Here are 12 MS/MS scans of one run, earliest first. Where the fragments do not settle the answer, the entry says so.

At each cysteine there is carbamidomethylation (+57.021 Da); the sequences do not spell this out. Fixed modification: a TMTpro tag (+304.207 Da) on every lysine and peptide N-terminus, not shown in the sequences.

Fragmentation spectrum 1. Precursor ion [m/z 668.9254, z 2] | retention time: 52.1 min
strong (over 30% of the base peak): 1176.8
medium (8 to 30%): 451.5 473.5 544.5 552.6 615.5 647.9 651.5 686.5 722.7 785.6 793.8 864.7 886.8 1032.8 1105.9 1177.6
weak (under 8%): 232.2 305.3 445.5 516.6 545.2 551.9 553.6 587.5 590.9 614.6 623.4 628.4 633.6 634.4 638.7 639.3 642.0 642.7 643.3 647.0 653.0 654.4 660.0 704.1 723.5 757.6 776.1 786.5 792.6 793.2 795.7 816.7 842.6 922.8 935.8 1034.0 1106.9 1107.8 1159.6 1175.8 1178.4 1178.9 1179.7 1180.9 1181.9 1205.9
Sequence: PAAAAVTK, probability 0.99
Modifications: only the fixed ones
Molecular formula: C48[13C]14H107N11[15N]4O16
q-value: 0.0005
Peaks accounted for:
* 451.5 = y1
* 552.6 = y2
* 651.5 = y3
* 722.7 = y4
* 793.8 = y5
* 864.7 = y6
* 935.8 = y7
* 473.5 = b2
* 544.5 = b3
* 615.5 = b4
* 686.5 = b5
* 785.6 = b6
* 886.8 = b7
* 633.6 = y3-H2O
* 445.5 = a2
* 516.6 = a3
* 660.0 = precursor-H2O²⁺
* 553.6 = y2 13C
* 723.5 = y4 13C
* 786.5 = b6 13C

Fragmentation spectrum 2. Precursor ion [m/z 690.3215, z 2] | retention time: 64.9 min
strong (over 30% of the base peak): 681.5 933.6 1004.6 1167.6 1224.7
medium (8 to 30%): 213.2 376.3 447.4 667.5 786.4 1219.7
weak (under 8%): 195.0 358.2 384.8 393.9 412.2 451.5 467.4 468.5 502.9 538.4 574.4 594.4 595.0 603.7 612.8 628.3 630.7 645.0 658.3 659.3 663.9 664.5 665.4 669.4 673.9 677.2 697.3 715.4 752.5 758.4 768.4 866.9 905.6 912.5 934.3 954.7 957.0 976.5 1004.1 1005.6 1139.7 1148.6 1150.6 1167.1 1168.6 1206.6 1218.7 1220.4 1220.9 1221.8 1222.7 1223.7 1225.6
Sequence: YCSAFAYGH, probability 0.99
Modifications: only the fixed ones
Molecular formula: C57[13C]7H87N13[15N]2O17S
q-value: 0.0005
Peaks accounted for:
* 213.2 = y2
* 376.3 = y3
* 447.4 = y4
* 594.4 = y5
* 665.4 = y6
* 752.5 = y7
* 912.5 = y8
* 628.3 = b2
* 715.4 = b3
* 786.4 = b4
* 933.6 = b5
* 1004.6 = b6
* 1167.6 = b7
* 1224.7 = b8
* 768.4 = b4-H2O
* 905.6 = a5
* 1139.7 = a7
* 681.5 = precursor-H2O²⁺
* 1005.6 = b6 13C
* 1168.6 = b7 13C
* 1225.6 = b8 13C

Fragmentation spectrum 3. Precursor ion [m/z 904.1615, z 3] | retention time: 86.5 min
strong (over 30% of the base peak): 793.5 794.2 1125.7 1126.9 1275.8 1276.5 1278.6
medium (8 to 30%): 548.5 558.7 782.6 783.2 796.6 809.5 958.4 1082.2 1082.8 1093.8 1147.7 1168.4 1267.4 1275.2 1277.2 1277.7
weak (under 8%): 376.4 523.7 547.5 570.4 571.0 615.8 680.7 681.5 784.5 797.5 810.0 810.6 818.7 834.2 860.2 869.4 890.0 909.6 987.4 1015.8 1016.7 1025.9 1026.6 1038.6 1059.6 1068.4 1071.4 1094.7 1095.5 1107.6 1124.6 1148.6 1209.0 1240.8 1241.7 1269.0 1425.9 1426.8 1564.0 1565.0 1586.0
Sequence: AFASDITDPEEDKIPK plus a sodium ion in place of a proton (+21.982 Da), site not determined, probability 0.90
Peaks accounted for:
* 548.5 = y2
* 1093.8 = y4
* 547.5 = y4²⁺
* 1209.0 = y5
* 1564.0 = y8
* 782.6 = y8²⁺
* 958.4 = y11²⁺
* 1015.8 = y12²⁺
* 1168.4 = y15²⁺
* 376.4 = b1
* 796.6 = b5
* 909.6 = b6
* 1147.7 = b8
* 809.5 = b12²⁺
* 1025.9 = b13²⁺
* 1082.2 = b14²⁺
* 797.5 = b5 13C
* 1148.6 = b8 13C
* 1565.0 = y8 13C

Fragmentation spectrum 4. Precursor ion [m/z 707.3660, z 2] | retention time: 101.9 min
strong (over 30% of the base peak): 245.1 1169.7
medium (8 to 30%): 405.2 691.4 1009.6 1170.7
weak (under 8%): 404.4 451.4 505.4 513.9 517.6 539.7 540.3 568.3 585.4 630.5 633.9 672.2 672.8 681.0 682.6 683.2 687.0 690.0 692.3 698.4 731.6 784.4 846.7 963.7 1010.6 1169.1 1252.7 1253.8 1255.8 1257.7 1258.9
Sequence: VLITDYCPE, probability 0.99
Modifications: only the fixed ones
Molecular formula: C57[13C]7H101N11[15N]2O20S
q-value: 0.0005
Peaks accounted for:
* 245.1 = y2
* 405.2 = y3
* 784.4 = y6
* 404.4 = b1
* 630.5 = b3
* 731.6 = b4
* 846.7 = b5
* 1009.6 = b6
* 1169.7 = b7
* 1170.7 = b7 13C

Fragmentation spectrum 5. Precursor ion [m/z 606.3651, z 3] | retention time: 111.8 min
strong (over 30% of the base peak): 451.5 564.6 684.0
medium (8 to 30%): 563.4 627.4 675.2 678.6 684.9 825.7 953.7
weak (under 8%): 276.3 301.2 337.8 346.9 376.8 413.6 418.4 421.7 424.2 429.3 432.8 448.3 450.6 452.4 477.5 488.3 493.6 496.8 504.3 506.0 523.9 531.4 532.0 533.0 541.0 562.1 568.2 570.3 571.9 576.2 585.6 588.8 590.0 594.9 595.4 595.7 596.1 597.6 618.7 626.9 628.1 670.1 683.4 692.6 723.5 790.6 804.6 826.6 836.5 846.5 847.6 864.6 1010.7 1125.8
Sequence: IIFFQGDQLK, probability 0.99
Modifications: only the fixed ones
Molecular formula: C74[13C]14H139N15[15N]4O21
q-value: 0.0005
Peaks accounted for:
* 451.5 = y1
* 564.6 = y2
* 692.6 = y3
* 346.9 = y3²⁺
* 864.6 = y5
* 432.8 = y5²⁺
* 418.4 = b1
* 531.4 = b2
* 678.6 = b3
* 825.7 = b4
* 953.7 = b5
* 477.5 = b5²⁺
* 1010.7 = b6
* 506.0 = b6²⁺
* 1125.8 = b7
* 563.4 = b7²⁺
* 627.4 = b8²⁺
* 684.0 = b9²⁺
* 675.2 = b9-H2O²⁺
* 452.4 = y1 13C
* 826.6 = b4 13C

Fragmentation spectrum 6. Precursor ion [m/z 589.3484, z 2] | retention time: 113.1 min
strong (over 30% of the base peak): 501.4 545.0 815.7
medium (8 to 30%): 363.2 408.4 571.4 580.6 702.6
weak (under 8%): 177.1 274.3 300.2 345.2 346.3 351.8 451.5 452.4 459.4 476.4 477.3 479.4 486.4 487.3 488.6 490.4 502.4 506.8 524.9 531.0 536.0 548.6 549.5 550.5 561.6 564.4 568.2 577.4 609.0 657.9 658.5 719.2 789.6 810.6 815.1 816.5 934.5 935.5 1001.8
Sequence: GQVLLWSA, probability 0.99
Modifications: only the fixed ones
Molecular formula: C49[13C]7H89N11[15N]2O14
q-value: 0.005
Peaks accounted for:
* 363.2 = y3
* 476.4 = y4
* 490.4 = b2
* 702.6 = b4
* 815.7 = b5
* 1001.8 = b6
* 561.6 = a3
* 571.4 = b3-H2O or y5-H2O
* 580.6 = precursor-H2O²⁺
* 477.3 = y4 13C

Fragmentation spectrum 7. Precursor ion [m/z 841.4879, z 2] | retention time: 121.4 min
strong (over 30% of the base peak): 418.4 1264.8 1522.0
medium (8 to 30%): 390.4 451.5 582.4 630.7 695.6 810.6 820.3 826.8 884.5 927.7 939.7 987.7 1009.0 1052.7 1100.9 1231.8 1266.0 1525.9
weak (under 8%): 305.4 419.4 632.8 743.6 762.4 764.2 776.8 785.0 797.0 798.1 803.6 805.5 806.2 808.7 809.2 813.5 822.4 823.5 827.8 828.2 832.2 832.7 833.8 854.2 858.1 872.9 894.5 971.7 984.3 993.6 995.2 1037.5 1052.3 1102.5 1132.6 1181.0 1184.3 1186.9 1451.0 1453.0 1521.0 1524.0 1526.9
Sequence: LPDLEDLMK, probability 0.99
Modifications: only the fixed ones
Molecular formula: C63[13C]14H130N12[15N]4O22S
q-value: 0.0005
Peaks accounted for:
* 451.5 = y1
* 582.4 = y2
* 695.6 = y3
* 810.6 = y4
* 939.7 = y5
* 1052.7 = y6
* 1264.8 = y8
* 418.4 = b1
* 630.7 = b3
* 743.6 = b4
* 987.7 = b6
* 1100.9 = b7
* 1231.8 = b8
* 390.4 = a1
* 832.7 = precursor-H2O²⁺
* 419.4 = b1 13C
* 1266.0 = y8 13C

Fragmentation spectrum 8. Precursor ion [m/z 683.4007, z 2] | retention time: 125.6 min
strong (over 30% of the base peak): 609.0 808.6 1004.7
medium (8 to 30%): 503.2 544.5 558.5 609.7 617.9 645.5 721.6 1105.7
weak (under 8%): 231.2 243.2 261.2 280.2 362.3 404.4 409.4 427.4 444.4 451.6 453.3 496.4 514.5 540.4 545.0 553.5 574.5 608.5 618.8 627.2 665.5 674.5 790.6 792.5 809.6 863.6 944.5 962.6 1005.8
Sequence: VVAFSPVTEL, probability 0.99
Modifications: only the fixed ones
Molecular formula: C58[13C]7H105N11[15N]2O18
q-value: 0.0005
Peaks accounted for:
* 362.3 = y3
* 558.5 = y5
* 645.5 = y6
* 792.5 = y7
* 863.6 = y8
* 962.6 = y9
* 404.4 = b1
* 574.5 = b3
* 721.6 = b4
* 808.6 = b5
* 1004.7 = b7
* 1105.7 = b8
* 790.6 = b5-H2O
* 674.5 = precursor-H2O²⁺
* 809.6 = b5 13C
* 1005.8 = b7 13C

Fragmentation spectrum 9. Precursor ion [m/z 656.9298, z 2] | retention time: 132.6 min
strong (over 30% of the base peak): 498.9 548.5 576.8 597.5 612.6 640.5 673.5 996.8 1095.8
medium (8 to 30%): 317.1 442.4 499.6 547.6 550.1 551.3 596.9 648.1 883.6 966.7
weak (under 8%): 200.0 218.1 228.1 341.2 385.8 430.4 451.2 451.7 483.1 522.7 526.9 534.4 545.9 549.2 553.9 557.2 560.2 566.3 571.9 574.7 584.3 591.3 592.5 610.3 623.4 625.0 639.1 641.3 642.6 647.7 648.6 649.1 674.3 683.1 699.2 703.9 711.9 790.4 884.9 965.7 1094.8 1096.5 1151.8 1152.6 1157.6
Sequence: VLGVPIIVQA, probability 0.99
Modifications: only the fixed ones
Molecular formula: C56[13C]7H110N12[15N]2O15
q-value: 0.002
Peaks accounted for:
* 218.1 = y2
* 317.1 = y3
* 430.4 = y4
* 640.5 = y6
* 673.5 = b4
* 883.6 = b6
* 996.8 = b7
* 1095.8 = b8
* 623.4 = y6-NH3
* 648.1 = precursor-H2O²⁺
* 641.3 = y6 13C

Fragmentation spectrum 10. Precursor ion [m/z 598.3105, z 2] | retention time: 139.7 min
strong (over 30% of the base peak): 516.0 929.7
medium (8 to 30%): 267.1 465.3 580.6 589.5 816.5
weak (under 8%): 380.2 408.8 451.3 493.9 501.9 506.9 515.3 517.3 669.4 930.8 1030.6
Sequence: GFCFITF, probability 0.99
Modifications: only the fixed ones
Molecular formula: C52[13C]7H83N9[15N]2O13S
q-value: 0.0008
Peaks accounted for:
* 267.1 = y2
* 380.2 = y3
* 816.5 = b4
* 929.7 = b5
* 1030.6 = b6
* 589.5 = precursor-H2O²⁺
* 930.8 = b5 13C

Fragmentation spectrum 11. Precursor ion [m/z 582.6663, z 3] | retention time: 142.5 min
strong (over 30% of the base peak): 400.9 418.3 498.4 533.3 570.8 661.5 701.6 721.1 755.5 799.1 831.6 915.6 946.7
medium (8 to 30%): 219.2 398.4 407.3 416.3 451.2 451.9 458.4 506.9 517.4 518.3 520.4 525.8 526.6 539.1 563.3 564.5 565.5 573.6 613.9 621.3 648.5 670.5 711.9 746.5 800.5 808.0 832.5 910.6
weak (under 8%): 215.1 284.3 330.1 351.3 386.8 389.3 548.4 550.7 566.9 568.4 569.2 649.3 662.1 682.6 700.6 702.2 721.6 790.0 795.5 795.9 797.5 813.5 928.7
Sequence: IPADVDPLTITSSL, probability 0.99
Modifications: only the fixed ones
Molecular formula: C72[13C]7H133N15[15N]2O26
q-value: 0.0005
Peaks accounted for:
* 219.2 = y2
* 407.3 = y4
* 520.4 = y5
* 621.3 = y6
* 831.6 = y8
* 946.7 = y9
* 418.3 = b1
* 701.6 = b4
* 800.5 = b5
* 915.6 = b6
* 458.4 = b6²⁺
* 506.9 = b7²⁺
* 563.3 = b8²⁺
* 613.9 = b9²⁺
* 670.5 = b10²⁺
* 721.1 = b11²⁺
* 808.0 = b13²⁺
* 389.3 = y4-H2O
* 928.7 = y9-H2O
* 568.4 = b3-H2O
* 661.5 = b10-H2O²⁺
* 755.5 = b12-H2O²⁺
* 799.1 = b13-H2O²⁺
* 832.5 = y8 13C

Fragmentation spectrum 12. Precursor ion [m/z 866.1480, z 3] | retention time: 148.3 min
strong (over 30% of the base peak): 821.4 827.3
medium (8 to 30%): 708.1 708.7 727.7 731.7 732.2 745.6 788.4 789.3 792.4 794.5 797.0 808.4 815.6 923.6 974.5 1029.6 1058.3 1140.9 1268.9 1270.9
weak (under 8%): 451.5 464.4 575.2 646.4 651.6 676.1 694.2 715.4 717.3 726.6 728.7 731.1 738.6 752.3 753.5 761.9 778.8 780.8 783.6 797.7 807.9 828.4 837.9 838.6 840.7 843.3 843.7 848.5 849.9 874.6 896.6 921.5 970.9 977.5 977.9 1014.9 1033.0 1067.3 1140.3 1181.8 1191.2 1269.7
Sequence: AGVQQPVYATIGSGIVNTAFTVV, probability 0.60
Peaks accounted for:
* 788.4 = b5
* 745.6 = b12²⁺
* 789.3 = b13²⁺
* 923.6 = b16²⁺
* 1140.3 = b20²⁺
* 708.1 = b11-H2O²⁺
* 808.4 = b14-H2O²⁺

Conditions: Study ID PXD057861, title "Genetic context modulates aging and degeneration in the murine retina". organism=Mus musculus. Digest: trypsin. Which instrument and fragmentation? Orbitrap Eclipse and CID. Fragment masses are of low resolution, good to about 0.5 m/z.